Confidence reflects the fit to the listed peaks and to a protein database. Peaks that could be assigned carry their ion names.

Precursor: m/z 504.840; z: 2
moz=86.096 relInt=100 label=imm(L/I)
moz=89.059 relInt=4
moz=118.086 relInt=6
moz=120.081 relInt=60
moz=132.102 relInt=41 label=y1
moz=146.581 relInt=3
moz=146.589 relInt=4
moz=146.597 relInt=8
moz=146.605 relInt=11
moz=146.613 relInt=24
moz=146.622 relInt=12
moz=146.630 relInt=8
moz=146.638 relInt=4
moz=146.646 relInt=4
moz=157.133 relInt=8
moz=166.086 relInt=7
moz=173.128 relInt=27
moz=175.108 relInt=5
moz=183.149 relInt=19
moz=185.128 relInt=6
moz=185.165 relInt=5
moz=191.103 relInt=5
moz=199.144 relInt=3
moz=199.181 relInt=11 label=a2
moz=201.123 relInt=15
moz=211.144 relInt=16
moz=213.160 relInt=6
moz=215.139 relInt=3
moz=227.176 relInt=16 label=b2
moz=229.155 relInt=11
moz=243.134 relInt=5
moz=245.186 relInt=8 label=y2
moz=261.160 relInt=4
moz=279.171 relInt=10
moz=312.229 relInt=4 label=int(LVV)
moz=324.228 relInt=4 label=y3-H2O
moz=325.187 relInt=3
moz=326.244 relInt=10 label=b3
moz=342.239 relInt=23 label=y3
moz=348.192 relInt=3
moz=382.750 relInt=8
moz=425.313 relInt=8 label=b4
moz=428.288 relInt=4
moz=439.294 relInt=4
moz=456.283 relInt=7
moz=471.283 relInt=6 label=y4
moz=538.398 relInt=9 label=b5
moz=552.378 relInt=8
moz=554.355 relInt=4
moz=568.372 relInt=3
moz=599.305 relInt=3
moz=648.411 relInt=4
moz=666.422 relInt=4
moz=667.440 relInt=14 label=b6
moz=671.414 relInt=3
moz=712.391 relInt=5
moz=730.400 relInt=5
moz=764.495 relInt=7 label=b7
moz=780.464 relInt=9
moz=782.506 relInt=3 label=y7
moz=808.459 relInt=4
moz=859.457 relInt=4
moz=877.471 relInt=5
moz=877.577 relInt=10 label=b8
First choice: ILVVIEPLL
Estimated confidence: very high
Molecular formula: C50H89N9O12
Calculated monoisotopic mass: 1007.6631 Da
Matched intensity: 41%
Backbone bonds with an ion: 7 of 8
Protein: Splicing factor 3B subunit 1 (SF3B1, O75533)
Organism: Homo sapiens

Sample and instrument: Organism: Homo sapiens. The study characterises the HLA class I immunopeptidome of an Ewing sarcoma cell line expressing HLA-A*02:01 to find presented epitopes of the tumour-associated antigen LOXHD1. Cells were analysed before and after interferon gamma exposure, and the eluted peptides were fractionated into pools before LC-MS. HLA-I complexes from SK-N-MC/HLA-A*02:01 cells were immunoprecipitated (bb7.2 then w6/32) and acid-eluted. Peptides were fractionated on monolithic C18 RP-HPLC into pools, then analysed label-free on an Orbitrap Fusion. Conditions of this sample: run type: fraction series; strain: SK-N-MC expressing HLA-A*02:01; material: cells; health: Ewing sarcoma; treatment: interferon gamma; dose: 100 IU/mL; time: 24 h; extract: HLA class I peptides (bb7.2 immunoprecipitation); fraction: 6. Proteolytic digestion was not part of the sample preparation. Instrument and fragmentation method: Orbitrap Fusion, HCD.